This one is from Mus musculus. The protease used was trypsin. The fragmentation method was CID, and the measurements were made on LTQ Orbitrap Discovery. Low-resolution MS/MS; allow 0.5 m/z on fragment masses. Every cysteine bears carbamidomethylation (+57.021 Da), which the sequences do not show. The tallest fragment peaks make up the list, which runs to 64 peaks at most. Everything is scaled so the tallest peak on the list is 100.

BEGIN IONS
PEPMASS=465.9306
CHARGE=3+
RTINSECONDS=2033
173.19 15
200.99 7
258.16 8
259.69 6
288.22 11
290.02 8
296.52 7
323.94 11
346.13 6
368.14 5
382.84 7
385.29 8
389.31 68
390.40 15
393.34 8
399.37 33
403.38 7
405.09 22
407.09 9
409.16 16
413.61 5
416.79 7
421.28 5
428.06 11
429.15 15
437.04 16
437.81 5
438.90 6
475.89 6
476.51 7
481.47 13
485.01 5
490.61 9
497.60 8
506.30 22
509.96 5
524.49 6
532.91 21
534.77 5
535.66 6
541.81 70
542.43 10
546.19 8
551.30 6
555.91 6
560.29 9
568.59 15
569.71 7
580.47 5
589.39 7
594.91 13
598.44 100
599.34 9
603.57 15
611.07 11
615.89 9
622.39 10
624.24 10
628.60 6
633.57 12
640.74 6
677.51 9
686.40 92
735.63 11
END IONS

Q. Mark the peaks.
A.
  407.09 y7++
  506.30 y9++ +KA
  541.81 y10++ +A
  399.37 y11+++ +I
  200.99 b2 +SL
  385.29 b4 +IA
  173.19 a2
  598.44 y5 or y11++

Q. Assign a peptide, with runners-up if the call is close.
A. SLIAKAVDHATNR
Estimated confidence: very likely, 90%

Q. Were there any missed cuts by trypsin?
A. Yes: after K5 (1 in all).

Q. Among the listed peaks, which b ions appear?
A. b2 and b4.

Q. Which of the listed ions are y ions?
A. y7, y9, y10 and y11.